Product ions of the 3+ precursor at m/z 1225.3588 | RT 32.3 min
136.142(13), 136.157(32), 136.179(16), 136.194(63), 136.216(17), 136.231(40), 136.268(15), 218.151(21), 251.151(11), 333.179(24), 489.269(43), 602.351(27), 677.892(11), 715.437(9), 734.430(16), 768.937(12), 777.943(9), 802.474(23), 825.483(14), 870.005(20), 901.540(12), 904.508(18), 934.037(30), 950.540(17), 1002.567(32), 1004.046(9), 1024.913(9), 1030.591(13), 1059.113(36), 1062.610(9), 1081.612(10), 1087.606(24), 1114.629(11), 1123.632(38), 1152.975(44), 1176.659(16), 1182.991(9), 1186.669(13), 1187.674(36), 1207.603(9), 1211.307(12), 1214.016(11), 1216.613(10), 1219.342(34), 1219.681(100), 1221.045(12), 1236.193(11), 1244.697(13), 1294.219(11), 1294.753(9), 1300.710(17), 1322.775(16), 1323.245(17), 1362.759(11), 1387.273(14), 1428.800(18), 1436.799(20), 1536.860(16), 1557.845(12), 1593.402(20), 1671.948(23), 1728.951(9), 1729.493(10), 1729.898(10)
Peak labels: 218.15 -> y2; 251.15 -> b2; 333.18 -> y3; 489.27 -> y5; 602.35 -> y6; 677.89 -> b12++; 715.44 -> y7; 734.43 -> b13++; 768.94 -> b14-H2O++; 777.94 -> b14++; 802.47 -> y8; 825.48 -> b15-H2O++; 870.01 -> b16++; 901.54 -> y9; 904.51 -> y17++; 934.04 -> b17++; 950.54 -> b8; 1002.57 -> b18++; 1004.05 -> y19++; 1030.59 -> y10; 1059.11 -> b19++; 1087.61 -> b9; 1114.63 -> b20-H2O++; 1123.63 -> b20++; 1186.67 -> y12; 1187.67 -> b21++; 1219.34 -> prec-H2O+++; 1219.68 -> prec-NH3+++; 1236.19 -> b22-NH3++; 1244.70 -> b22++; 1294.22 -> y25++; 1300.71 -> y13; 1362.76 -> y26++; 1387.27 -> b25++; 1428.80 -> y14; 1436.80 -> b26++; 1536.86 -> b28++; 1557.85 -> y15; 1593.40 -> b29++; 1728.95 -> b32++
First choice: HIITTRVEHPAVLSLAQHLEKNGVEVSLLGVDAK (prob. 0.99)
Chemical formula: C163H273N47O49 | Theoretical neutral mass: 3673.0315 Da | Mass error: +6.3 ppm | Share of listed intensity explained: 66% | Species: Nitratidesulfovibrio vulgaris

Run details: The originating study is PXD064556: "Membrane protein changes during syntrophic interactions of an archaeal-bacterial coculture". The study's record names Nitratidesulfovibrio vulgaris str. Hildenborough and Methanococcus maripaludis S2. Experimental condition: material: whole cells; medium: CCMA medium, anaerobic, 37 °C; time: stationary phase. Proteins were proteolysed with trypsin. How were the spectra acquired? On Orbitrap Exploris 480, using HCD.